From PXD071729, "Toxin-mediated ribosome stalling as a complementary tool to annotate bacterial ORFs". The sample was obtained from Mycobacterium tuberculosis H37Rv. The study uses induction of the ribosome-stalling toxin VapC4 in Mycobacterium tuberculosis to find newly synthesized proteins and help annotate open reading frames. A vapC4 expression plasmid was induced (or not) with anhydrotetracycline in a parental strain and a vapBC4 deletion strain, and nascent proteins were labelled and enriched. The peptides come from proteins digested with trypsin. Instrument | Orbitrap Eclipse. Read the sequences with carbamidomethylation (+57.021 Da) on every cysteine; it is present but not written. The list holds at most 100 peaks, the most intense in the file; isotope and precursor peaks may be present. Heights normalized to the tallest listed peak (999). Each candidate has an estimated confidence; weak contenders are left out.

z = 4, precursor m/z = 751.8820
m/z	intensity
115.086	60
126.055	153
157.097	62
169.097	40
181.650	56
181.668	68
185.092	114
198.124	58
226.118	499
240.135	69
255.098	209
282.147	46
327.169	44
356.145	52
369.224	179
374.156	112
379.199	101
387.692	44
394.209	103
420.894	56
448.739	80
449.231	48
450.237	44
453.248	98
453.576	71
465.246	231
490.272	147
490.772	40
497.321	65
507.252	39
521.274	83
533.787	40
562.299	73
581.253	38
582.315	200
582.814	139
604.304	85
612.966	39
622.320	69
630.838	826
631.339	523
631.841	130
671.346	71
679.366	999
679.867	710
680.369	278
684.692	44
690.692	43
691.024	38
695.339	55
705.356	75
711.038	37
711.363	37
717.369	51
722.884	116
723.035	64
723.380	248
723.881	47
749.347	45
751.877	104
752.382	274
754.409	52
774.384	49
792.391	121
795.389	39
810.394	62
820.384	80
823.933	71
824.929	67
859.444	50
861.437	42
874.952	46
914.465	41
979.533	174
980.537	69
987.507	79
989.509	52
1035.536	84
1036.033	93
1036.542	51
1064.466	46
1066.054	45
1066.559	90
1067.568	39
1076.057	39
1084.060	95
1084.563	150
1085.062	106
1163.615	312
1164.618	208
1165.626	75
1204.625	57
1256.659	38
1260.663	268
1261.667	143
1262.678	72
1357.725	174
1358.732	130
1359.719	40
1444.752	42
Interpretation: [Acetyl]-TETPQPAAPPPSAATTSPPPSPQQEKPPR (99%)
PTMs: acetylation on the N-terminus
Elemental formula: C131H206N36O45
Theoretical neutral mass: 3003.4938 Da
Intensity explained: 79%
Source protein: Conserved hypothetical proline rich protein (Rv3705A, I6YGY9)
Position in protein: 2-30
Neutral mass: 3003.499 Da
Order not shown by the fragments: T1-T3, P4-A8, P10-A13, P22-Q23, Q24-E25, P27-R29
Peak assignments: 157.097 = int. PS-CO | 169.097 = int. PA | 185.092 = int. PS | 198.124 = int. PQ-CO | 226.118 = int. PQ | 240.135 = int. PAA | 255.098 = b2-H2O | 282.147 = int. PPS | 327.169 = int. TPQ | 356.145 = b3-H2O | 369.224 = y3 | 374.156 = b3 | 379.199 = int. PPPS | 394.209 = int. PQPA | 420.894 = y11+++ | 450.237 = int. PPPSA | 453.248 = y12+++ | 465.246 = int. PQPAA | 490.272 = y8++ | 490.772 = y8++ M+1 | 497.321 = y4 | 521.274 = int. PPPSAA | 533.787 = y9++ | 562.299 = int. PQPAAP | 581.253 = b5-H2O | 582.315 = y10++ | 582.814 = y10++ M+1 | 622.320 = y11-NH3++ | 630.838 = y11++ | 631.339 = y11++ M+1 | 631.841 = y11++ M+2 | 679.366 = y12++ | 679.867 = y12++ M+1 | 680.369 = y12++ M+2 | 690.692 = y20+++ | 691.024 = y20+++ M+1 | 722.884 = y13++ | 723.035 = y21+++ | 749.347 = b7-H2O | 751.877 = precursor++++ | 754.409 = y6 | 820.384 = b8-H2O | 823.933 = y15++ | 859.444 = y16++ | 979.533 = y8 | 980.537 = y8 M+1 | 1035.536 = y20++ | 1036.033 = y20++ M+1 | 1036.542 = y20++ M+2 | 1066.559 = y9 | 1067.568 = y9 M+1 | 1084.060 = y21++ | 1084.563 = y21++ M+1 | 1085.062 = y21++ M+2 | 1163.615 = y10 | 1164.618 = y10 M+1 | 1165.626 = y10 M+2 | 1260.663 = y11 | 1261.667 = y11 M+1 | 1262.678 = y11 M+2 | 1357.725 = y12 | 1358.732 = y12 M+1 | 1444.752 = y13